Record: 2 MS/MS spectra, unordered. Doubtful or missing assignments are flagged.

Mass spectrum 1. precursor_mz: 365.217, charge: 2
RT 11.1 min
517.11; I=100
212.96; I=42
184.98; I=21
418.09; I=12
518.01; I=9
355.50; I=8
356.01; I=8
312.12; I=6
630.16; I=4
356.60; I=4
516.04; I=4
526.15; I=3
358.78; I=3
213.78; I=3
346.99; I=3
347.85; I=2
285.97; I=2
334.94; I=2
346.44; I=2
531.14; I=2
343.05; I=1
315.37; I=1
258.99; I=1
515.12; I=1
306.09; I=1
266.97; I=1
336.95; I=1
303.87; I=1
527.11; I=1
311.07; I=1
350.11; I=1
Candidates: no peptide assigned

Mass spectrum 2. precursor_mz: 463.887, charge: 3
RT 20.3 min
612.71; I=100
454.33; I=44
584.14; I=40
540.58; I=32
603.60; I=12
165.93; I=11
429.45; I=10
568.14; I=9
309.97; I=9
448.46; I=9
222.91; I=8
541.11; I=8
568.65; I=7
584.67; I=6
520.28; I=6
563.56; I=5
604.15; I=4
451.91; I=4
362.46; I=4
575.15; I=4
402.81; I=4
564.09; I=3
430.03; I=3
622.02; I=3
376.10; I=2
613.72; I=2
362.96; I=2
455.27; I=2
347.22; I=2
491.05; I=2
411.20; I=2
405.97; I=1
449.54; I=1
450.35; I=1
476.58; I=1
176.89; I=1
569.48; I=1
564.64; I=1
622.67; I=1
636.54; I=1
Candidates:
- KPDVSHGEMVSGF	tentative, 60%
- something unlisted	tentative, 40%
Peak labels:
m/z 165.93: y1
m/z 222.91: y2
m/z 309.97: y3
m/z 540.58: b10++
m/z 584.14: b11++
m/z 612.71: b12++
m/z 603.60: b12-H2O++

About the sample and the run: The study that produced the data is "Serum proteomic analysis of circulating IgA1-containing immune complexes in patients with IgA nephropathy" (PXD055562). The sample material stems from Homo sapiens. The proteins had been digested by trypsin. Spectrometer: LTQ Orbitrap Velos. Fragment m/z values are accurate only to about 0.5.